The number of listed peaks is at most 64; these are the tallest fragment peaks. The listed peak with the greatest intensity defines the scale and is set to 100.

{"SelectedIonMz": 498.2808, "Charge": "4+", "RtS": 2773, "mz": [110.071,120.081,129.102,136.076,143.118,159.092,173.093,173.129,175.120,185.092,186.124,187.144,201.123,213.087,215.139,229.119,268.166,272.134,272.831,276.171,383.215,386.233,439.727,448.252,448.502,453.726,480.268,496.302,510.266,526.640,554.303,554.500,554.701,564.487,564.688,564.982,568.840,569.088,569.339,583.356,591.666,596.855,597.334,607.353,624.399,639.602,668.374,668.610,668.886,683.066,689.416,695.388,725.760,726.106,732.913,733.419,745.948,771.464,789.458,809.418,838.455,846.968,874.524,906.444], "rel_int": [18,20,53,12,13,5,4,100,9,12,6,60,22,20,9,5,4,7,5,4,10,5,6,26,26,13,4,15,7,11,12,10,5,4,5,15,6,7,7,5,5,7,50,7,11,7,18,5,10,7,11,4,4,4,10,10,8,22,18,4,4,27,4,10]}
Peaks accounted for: 175.12 y1 | 383.22 y3 | 496.30 y4 | 624.40 y5 | 771.46 y6 | 386.23 y6²⁺ | 732.91 y12²⁺ | 789.46 y13²⁺ | 526.64 y13³⁺ | 846.97 y14²⁺ | 564.98 y14³⁺ | 597.33 y15³⁺ | 448.25 y15⁴⁺ | 201.12 b2 | 838.46 y14-NH3²⁺ | 173.13 a2 | 185.09 int PD-CO | 213.09 int PD | 229.12 int DL | 276.17 int FK | 110.07 imm(H) | 120.08 imm(F) | 448.50 y15⁴⁺ isotope | 733.42 y12²⁺ isotope
Peptide call: SLPDLEGRTHIFKIHAR (firm, 99%)
Modified residues: none
Chemical formula: C89H144N28O24
Backbone bonds with an ion: 9 of 16
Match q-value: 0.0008
Taxon: Homo sapiens
Observed mass: 1989.094 Da
Order not shown by the fragments: S1-L2, E6-I11, H15-A16

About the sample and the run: The study covers Escherichia coli and Homo sapiens. Measurement was carried out with no protease digestion. The instrument in this experiment was Orbitrap Exploris 480; ions were fragmented by HCD.